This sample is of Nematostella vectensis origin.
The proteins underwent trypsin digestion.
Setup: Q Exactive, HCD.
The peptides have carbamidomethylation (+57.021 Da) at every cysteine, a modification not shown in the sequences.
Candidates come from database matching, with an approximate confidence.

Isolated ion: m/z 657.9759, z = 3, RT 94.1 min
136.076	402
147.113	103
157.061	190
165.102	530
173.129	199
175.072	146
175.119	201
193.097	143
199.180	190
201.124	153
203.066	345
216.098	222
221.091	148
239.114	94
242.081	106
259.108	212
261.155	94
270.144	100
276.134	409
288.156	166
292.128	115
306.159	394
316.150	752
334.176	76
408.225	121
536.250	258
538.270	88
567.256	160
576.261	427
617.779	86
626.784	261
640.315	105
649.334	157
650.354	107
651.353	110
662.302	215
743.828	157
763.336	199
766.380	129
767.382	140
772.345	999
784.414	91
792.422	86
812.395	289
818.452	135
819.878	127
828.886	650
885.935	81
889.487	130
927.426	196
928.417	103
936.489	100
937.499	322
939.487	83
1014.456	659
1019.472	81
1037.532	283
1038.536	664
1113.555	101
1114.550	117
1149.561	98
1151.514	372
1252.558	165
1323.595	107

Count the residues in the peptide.
It has 17 residues.

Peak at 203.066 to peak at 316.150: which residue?
Between the peaks lies a gap of 113.084, matching leucine or isoleucine (L/I), for which the residue mass is 113.084.

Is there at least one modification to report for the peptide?
No, nothing to report.

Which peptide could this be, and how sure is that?
SDILGYATHSDYITEMR
Estimated confidence: near certain

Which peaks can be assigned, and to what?
imm Y 136.076, a2 175.072, y1 175.119, int(GY-CO) 193.097, b2 203.066, int(GY) 221.091, int(TH) 239.114, a3 288.156, int(GYA) 292.128, y2 306.159, b3 316.150, int(LGY) 334.176, y4 536.250, y9-H2O++ 567.256, y9++ 576.261, y10-H2O++ 617.779, y10++ 626.784, y5 649.334, b12++ 662.302, y12++ 743.828, y13-H2O++ 763.336, y13++ 772.345, y6 812.395, y14-H2O++ 819.878, y14++ 828.886, y7 927.426, y8 1014.456, y9 1151.514, y10 1252.558, b12 1323.595

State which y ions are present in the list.
y1, y2, y4, y5, y6, y7, y8, y9, y10, y12, y13 and y14.

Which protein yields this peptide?
Peptidase M3A/M3B catalytic domain-containing protein (NEMVEDRAFT_v1g178888, A7RJZ8), residues 253 to 269.

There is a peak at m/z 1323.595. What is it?
That peak, m/z 1323.595, is b12: the first 12 residues (SDILGYATHSDY), charge 1+.

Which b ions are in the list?
b2, b3 and b12.